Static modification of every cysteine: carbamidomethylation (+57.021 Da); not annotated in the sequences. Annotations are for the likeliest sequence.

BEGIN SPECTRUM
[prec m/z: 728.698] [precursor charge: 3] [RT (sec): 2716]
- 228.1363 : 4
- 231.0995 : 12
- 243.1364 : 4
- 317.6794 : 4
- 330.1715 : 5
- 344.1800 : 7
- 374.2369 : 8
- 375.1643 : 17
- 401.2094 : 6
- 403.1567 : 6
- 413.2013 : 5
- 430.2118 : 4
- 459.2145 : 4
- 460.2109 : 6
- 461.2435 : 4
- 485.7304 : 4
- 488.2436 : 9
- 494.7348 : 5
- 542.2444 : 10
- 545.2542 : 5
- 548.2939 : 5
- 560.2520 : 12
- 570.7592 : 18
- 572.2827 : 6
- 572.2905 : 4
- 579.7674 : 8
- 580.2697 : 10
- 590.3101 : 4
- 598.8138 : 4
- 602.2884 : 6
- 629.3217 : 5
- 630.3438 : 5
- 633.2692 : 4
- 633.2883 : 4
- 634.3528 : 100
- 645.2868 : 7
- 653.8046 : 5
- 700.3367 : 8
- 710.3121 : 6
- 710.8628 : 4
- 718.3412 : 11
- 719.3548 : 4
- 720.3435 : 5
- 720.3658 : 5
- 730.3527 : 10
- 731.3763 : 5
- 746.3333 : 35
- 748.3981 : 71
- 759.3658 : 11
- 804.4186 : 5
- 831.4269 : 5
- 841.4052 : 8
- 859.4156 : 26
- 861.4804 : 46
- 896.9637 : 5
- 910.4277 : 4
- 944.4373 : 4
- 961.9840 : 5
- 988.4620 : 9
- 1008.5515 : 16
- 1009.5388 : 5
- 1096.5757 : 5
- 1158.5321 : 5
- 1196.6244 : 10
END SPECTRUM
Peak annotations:
y3+ +NIK 374.2369
y5+ +PY 634.3528
y5++ 317.6794
y6+ +N 748.3981
y7+ +L 861.4804
y8+ +F 1008.5515
y9++ +S 548.2939
y10+ +T 1196.6244
y10++ 598.8138
b2+ +TE 231.0995
b3+ +L 344.1800
b4+ +D 459.2145
b5+ +T 560.2520
b6+ +W 746.3333
b7+ +I 859.4156
b8+ +E 988.4620
y6-NH3+ 731.3763
y10-NH3++ 590.3101
y13-NH3++ 804.4186
b5-H2O+ 542.2444
b7-H2O+ 841.4052
b10-H2O+ 1158.5321
a6+ 718.3412
a7+ 831.4269
int(NPY) 375.1643
int(DTW) 403.1567
Best hit: TELDTWIETSFLNPYNIK
Confidence: 0.99
Molecular formula: C101H150N22O32 | Matched intensity: 67% | Order taken from the database: T1-E2, P14-Y15, N16-K18

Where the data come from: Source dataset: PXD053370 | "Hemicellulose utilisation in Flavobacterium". Species of origin: Flavobacterium sp. F52. The sample: strain: DSM2064 (UW101); material: whole cells; medium: minimal A medium with glucose. Proteins were cut into peptides with trypsin. For these measurements the instrument was Orbitrap Fusion.